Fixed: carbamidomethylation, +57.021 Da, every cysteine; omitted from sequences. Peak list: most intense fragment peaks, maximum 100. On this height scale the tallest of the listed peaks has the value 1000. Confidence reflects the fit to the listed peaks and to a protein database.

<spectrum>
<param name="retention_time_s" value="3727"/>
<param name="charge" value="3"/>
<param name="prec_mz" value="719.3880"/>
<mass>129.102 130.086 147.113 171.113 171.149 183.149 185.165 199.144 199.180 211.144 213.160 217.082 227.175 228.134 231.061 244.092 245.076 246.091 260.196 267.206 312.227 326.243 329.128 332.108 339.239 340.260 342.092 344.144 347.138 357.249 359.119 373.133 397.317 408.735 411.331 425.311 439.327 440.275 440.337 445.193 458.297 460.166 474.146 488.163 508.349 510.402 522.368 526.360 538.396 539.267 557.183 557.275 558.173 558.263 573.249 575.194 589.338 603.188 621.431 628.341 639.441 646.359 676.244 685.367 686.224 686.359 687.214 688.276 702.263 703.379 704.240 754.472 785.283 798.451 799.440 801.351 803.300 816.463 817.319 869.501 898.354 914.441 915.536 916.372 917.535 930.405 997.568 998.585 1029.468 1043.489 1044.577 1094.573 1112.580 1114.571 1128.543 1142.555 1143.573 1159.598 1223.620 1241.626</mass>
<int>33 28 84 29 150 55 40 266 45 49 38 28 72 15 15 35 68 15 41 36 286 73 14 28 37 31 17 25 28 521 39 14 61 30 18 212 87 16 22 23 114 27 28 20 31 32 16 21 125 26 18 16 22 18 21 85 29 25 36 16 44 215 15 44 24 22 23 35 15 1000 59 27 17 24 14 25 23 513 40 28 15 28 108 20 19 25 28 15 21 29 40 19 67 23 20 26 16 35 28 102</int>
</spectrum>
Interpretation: VVLLLTDDQDEVLGGMTPLK
Estimated confidence: 99%
Theoretical neutral mass: 2155.1446 Da | Mass error: -1.1 ppm | Intensity explained: 84% | Cleavages seen: 18 of 19 | Order not fixed by the main ion series: none
Matched peaks: 147.113 y1 | 260.196 y2 | 357.249 y3 | 458.297 y4 | 589.338 y5 | 646.359 y6 | 703.379 y7 | 816.463 y8 | 408.735 y8^2 | 915.536 y9 | 1044.577 y10 | 1159.598 y11 | 199.144 b2 | 312.227 b3 | 425.311 b4 | 538.396 b5 | 639.441 b6 | 754.472 b7 | 869.501 b8 | 1112.580 b10 | 1241.626 b11 | 129.102 y1-H2O | 130.086 y1-NH3 | 339.239 y3-H2O | 685.367 y7-H2O | 686.359 y7-NH3 | 798.451 y8-H2O | 799.440 y8-NH3 | 621.431 b6-H2O | 1094.573 b10-H2O | 1223.620 b11-H2O | 171.149 a2 | 397.317 a4 | 510.402 a5 | 171.113 int. LG | 183.149 int. PL-CO | 185.165 int. VL-CO | 199.180 int. LL-CO | 211.144 int. PL | 213.160 int. VL | 217.082 int. TD | 227.175 int. LL | 228.134 int. LGG | 231.061 int. DD | 244.092 int. DQ | 245.076 int. DE | 246.091 int. GGM | 326.243 int. VLL | 332.108 int. TDD | 340.260 int. LLL | 344.144 int. DEV | 347.138 int. GGMT | 359.119 int. DDQ | 373.133 int. QDE | 439.327 int. VLLL | 445.193 int. LTDD | 460.166 int. TDDQ | 474.146 int. DDQD | 488.163 int. DQDE

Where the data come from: Source species: Homo sapiens. Fragmentation: HCD.